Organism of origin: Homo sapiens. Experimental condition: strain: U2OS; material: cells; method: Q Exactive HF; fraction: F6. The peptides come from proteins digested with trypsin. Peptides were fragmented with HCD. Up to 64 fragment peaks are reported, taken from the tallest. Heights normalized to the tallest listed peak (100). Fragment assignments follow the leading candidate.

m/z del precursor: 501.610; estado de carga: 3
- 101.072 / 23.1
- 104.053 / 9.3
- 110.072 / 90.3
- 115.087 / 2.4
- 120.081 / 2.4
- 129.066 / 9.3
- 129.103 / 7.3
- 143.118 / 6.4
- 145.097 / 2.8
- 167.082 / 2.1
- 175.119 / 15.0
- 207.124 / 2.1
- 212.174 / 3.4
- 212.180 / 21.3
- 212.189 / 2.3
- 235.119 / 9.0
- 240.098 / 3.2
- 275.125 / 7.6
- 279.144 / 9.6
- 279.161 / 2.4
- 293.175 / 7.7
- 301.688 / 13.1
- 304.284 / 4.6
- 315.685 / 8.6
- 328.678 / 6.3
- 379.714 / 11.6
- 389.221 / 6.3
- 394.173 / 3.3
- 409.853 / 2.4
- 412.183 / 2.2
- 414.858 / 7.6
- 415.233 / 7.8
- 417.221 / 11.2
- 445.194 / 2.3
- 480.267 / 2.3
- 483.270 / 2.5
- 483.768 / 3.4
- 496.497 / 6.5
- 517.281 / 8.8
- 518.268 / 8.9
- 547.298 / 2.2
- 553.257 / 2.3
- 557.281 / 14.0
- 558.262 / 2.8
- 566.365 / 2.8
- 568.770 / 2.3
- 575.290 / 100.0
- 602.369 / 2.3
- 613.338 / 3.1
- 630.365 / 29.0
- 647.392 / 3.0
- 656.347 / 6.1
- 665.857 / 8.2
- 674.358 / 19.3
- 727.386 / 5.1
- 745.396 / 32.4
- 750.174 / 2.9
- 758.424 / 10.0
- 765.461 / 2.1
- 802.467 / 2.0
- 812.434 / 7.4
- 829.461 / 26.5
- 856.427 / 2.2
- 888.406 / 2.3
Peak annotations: 101.07 [Q immonium], 104.05 [M immonium], 175.12 [y1], 279.14 [y5-H2O++], 315.69 [b5++], 328.68 [y6-H2O++], 379.71 [b6++], 389.22 [b3], 415.23 [b7++], 417.22 [y3], 517.28 [b4], 518.27 [y4], 557.28 [y5-H2O], 558.26 [y5-NH3], 566.37 [b5-CH4SO], 575.29 [y5], 602.37 [a5], 613.34 [b5-NH3], 630.37 [b5], 656.35 [y6-H2O], 674.36 [y6], 727.39 [y7-H2O], 745.40 [y7], 758.42 [b6], 765.46 [b7-CH4SO], 812.43 [b7-NH3], 829.46 [b7], 856.43 [y8-NH3]
Interpretation: KLM(ox)QIQAVGTQNR (confident)
Formula: C62H111N21O20S | Monoisotopic mass: 1501.8035 Da | Share of listed intensity explained: 60% | Bonds covered: 9 of 12 | Protein's organism: Homo sapiens | Order not fixed by the main ion series: K1-M3, Q11-N12